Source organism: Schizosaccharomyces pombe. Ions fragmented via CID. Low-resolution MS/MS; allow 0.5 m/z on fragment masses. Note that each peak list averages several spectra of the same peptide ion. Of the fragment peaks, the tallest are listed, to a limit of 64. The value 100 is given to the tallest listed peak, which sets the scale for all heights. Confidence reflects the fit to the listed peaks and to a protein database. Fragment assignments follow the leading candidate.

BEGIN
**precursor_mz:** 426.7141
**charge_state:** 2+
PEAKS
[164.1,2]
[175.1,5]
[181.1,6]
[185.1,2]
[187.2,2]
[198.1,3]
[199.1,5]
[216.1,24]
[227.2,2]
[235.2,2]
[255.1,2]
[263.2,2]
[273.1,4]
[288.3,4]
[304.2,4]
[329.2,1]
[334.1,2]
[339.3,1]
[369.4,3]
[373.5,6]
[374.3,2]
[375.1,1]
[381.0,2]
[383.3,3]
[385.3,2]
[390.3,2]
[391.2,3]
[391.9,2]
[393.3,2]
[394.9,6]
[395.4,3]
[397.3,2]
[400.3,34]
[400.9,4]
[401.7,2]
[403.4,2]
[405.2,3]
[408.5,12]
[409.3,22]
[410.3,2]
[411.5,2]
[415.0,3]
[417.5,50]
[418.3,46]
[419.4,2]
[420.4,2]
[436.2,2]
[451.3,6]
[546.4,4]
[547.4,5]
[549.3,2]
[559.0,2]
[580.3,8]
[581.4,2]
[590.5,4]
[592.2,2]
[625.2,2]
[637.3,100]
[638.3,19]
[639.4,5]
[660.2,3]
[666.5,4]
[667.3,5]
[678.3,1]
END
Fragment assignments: y1 +R = 175.1, y2 +E = 304.2, y4 +YL = 580.3, y5 +G = 637.3, b2 +SQ = 216.1, b3 +G = 273.1, b2-H2O = 198.1, b2-NH3 = 199.1, b6-H2O = 660.2, p-H2O^2+ = 417.5, y4 isotope = 581.4, y5 isotope = 638.3
Possible identities:
- SQGYLER | high
Calculated mass: 851.4137 Da; Matched intensity: 48%; From protein: Eukaryotic translation initiation factor 3 subunit C (nip1, O14164); Location: 493-499; Residues the ladder does not order: S1-Q2, Y4-L5